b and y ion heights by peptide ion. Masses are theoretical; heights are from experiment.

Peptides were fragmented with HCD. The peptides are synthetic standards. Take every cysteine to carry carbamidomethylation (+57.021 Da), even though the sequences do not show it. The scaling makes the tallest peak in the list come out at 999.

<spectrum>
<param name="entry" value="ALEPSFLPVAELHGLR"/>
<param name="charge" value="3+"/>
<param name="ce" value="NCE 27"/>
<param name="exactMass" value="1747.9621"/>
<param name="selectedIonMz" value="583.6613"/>
<MZ>175.119 185.128 288.203 298.187 314.171 345.224 398.227 411.224 447.761 482.283 496.288 498.256 552.830 595.367 626.364 669.880 718.406 724.410 782.928 787.932 795.447 894.516 991.568 1104.652 1251.721 1338.753</MZ>
<rel_int>42 769 15 21 142 74 39 25 24 71 909 14 295 50 123 181 999 62 118 17 141 30 885 49 22 12</rel_int>
<annotation>"y1" "b2" "y2" "y5++" "b3" "y3" "y7++" "b4" "y8++" "y4" "y9++" "b5" "y10++" "y5" "y11++" "y12++" "y13++" "y6" "y14++" "b15++" "y7" "y8" "y9" "y10" "y11" "y12"</annotation>
</spectrum>

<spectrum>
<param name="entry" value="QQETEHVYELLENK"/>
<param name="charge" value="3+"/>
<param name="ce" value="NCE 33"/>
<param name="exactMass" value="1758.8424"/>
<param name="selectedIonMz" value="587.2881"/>
<MZ>147.113 252.145 257.124 261.156 308.687 377.162 386.167 390.198 426.696 454.740 503.282 508.228 572.803 616.257 616.366 637.325 687.849 745.409 752.370 807.376 816.399 852.385 908.472 1007.541 1015.448 1144.600 1257.575 1273.642</MZ>
<rel_int>297 47 85 999 31 95 19 400 26 17 601 9 365 44 514 91 250 418 286 61 26 24 803 239 11 48 8 10</rel_int>
<annotation>"y1" "y4++" "b2" "y2" "y5++" "b6++" "b3" "y3" "b7++" "y7++" "y4" "b8++" "y9++" "b5" "y5" "y10++" "y11++" "y6" "y12++" "b13++" "y13++" "b7" "y7" "y8" "b8" "y9" "b10" "y10"</annotation>
</spectrum>

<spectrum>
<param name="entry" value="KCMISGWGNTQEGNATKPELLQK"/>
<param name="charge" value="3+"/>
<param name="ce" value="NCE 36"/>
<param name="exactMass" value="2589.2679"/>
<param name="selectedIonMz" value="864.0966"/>
<MZ>147.113 275.171 289.133 388.255 420.173 428.269 501.340 533.257 568.255 620.289 630.382 664.364 677.311 727.435 855.530 863.390 920.412 956.578 1027.615 1029.516 1034.455 1135.502 1141.658 1158.559 1198.679 1327.722 1392.604 1727.892</MZ>
<rel_int>201 209 166 189 128 41 190 184 94 99 39 44 131 999 211 206 133 163 86 36 189 55 72 35 248 175 42 52</rel_int>
<annotation>"y1" "y2" "b2" "y3" "b3" "y7++" "y4" "b4" "b10++" "b5" "y5" "y12++" "b6" "y6" "y7" "b7" "b8" "y8" "y9" "y19++" "b9" "b10" "y10" "b21++" "y11" "y12" "b12" "y16"</annotation>
</spectrum>

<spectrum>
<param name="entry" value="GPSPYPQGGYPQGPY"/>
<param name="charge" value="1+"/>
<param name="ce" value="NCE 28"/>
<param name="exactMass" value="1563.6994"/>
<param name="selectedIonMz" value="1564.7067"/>
<MZ>242.114 279.134 336.155 339.166 464.214 502.230 561.267 599.282 724.330 727.341 781.352 784.362 838.373 841.384 966.432 1004.447 1063.484 1101.500 1226.548 1229.559 1286.580 1323.600 1383.633 1410.632 1507.685</MZ>
<rel_int>4 10 25 7 8 32 475 17 135 153 22 102 56 94 14 999 935 40 28 194 142 354 20 69 11</rel_int>
<annotation>"b3" "y2" "y3" "b4" "y4" "b5" "y5" "b6" "y6" "b7" "y7" "b8" "y8" "b9" "y9" "b10" "y10" "b11" "y11" "b12" "b13" "y12" "b14" "y13" "y14"</annotation>
</spectrum>

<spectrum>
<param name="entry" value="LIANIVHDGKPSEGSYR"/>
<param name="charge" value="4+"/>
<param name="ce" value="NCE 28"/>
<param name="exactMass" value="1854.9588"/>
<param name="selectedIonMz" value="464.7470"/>
<MZ>175.119 227.175 398.185 411.527 444.549 482.236 482.244 490.743 520.258 543.938 548.257 581.632 616.786 666.321 698.310 722.863 779.884 795.363 815.403</MZ>
<rel_int>64 135 171 100 43 104 104 55 98 999 95 227 344 216 55 72 45 109 56</rel_int>
<annotation>"y1" "b2" "y7++" "y11+++" "y12+++" "y4" "y13+++" "y9++" "y14+++" "y15+++" "y10++" "y16+++" "y11++" "y12++" "y6" "y13++" "y14++" "y7" "y15++"</annotation>
</spectrum>

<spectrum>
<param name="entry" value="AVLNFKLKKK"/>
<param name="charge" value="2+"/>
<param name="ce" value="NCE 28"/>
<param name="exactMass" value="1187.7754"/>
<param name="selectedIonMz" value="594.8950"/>
<MZ>147.113 171.113 275.208 284.197 398.240 453.300 509.842 521.842 559.376 644.482 786.487 791.550 905.593 914.582 1018.677 1042.677</MZ>
<rel_int>457 404 200 108 72 110 999 230 132 124 195 248 493 201 504 206</rel_int>
<annotation>"y1" "b2" "y2" "b3" "b4" "y7++" "y8++" "b9++" "y9++" "y5" "b7" "y6" "y7" "b8" "y8" "b9"</annotation>
</spectrum>

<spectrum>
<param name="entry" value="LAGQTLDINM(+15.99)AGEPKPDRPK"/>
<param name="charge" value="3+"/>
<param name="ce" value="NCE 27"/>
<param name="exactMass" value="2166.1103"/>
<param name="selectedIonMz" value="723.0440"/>
<MZ>147.113 185.128 242.150 244.166 370.208 400.267 419.251 471.256 512.283 547.801 584.340 612.346 621.319 678.340 699.367 734.882 792.396 837.494 848.938 899.462 963.491 992.002 1027.520</MZ>
<rel_int>36 447 100 49 163 73 70 117 27 37 34 145 47 280 31 258 755 139 612 999 89 599 170</rel_int>
<annotation>"y1" "b2" "b3" "y2" "b4" "y3" "y7++" "b5" "y9++" "y10++" "b6" "y5" "y11++" "y12++" "b7" "y13++" "y14++" "y7" "y15++" "y16++" "y17++" "y18++" "y19++"</annotation>
</spectrum>

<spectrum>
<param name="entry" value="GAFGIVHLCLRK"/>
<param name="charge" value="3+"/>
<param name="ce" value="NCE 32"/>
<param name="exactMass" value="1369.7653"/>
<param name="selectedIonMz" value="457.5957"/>
<MZ>129.066 147.113 276.134 288.668 303.214 333.156 345.210 413.739 416.298 463.274 519.816 548.326 576.329 621.861 689.413 826.472 925.540 1038.624 1095.646</MZ>
<rel_int>157 19 19 3 24 15 18 519 32 356 132 999 222 441 352 322 95 5 7</rel_int>
<annotation>"b2" "y1" "b3" "y4++" "y2" "b4" "y5++" "y6++" "y3" "y7++" "y8++" "y9++" "y4" "y10++" "y5" "y6" "y7" "y8" "y9"</annotation>
</spectrum>

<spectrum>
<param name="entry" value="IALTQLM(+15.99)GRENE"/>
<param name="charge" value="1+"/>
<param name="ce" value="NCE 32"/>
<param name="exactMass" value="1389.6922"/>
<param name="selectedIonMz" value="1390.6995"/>
<MZ>298.213 399.260 527.319 604.269 640.403 1243.646</MZ>
<rel_int>330 314 627 999 410 344</rel_int>
<annotation>"b3" "b4" "b5" "y5" "b6" "b11"</annotation>
</spectrum>

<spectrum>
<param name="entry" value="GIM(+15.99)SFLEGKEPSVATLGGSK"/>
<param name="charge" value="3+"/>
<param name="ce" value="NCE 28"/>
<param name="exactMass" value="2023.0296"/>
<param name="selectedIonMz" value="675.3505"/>
<MZ>147.113 171.113 234.145 291.166 318.148 348.188 405.180 458.759 461.272 490.250 523.280 552.249 554.771 562.320 587.327 603.297 615.838 633.357 646.813 665.333 680.359 731.866 732.425 736.901 794.375 810.436 819.457 853.952 895.953 916.510 927.469 979.492 1045.552 1108.534 1230.669 1292.619 1359.711</MZ>
<rel_int>50 460 37 46 485 240 119 810 145 37 42 109 83 310 57 37 440 676 54 86 418 20 259 977 90 416 258 996 193 837 999 34 193 210 63 23 31</rel_int>
<annotation>"y1" "b2" "y2" "y3" "b3" "y4" "b4" "y10++" "y5" "b9++" "y11++" "b5" "b10++" "y6" "y12++" "b11++" "y13++" "y7" "b12++" "b6" "y14++" "b14++" "y8" "y15++" "b7" "y16++" "y9" "y17++" "b18++" "y10" "y18++" "b9" "y11" "b10" "y13" "b12" "y14"</annotation>
</spectrum>

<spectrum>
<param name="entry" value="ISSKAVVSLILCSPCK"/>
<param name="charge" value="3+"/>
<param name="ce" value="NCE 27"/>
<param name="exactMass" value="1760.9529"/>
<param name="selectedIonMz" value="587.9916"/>
<MZ>147.113 201.123 307.143 326.133 382.675 386.732 404.196 439.217 443.274 487.287 491.228 499.816 556.358 586.356 588.809 651.259 685.424 764.343 772.456 781.426 824.942 877.427 885.540 990.511 998.624 1077.543 1111.708</MZ>
<rel_int>136 153 38 63 157 53 207 86 137 17 249 74 37 68 20 788 102 999 230 44 102 378 625 22 167 44 26</rel_int>
<annotation>"y1" "b2" "y2" "y5++" "y6++" "b8++" "y3" "y7++" "b9++" "b5" "y4" "b10++" "b11++" "b6" "y10++" "y5" "b7" "y6" "b8" "y14++" "y15++" "y7" "b9" "y8" "b10" "y9" "b11"</annotation>
</spectrum>

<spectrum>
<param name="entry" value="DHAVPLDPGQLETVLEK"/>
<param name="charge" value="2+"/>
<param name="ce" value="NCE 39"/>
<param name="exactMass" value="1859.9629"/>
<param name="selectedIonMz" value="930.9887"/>
<MZ>147.113 253.093 276.155 324.130 389.239 423.199 488.308 520.251 589.356 633.336 718.398 748.362 831.482 1016.562 1030.495 1113.615 1438.779</MZ>
<rel_int>39 721 27 999 35 129 13 5 25 7 22 31 18 5 9 57 9</rel_int>
<annotation>"y1" "b2" "y2" "b3" "y3" "b4" "y4" "b5" "y5" "b6" "y6" "b7" "y7" "y9" "b10" "y10" "y13"</annotation>
</spectrum>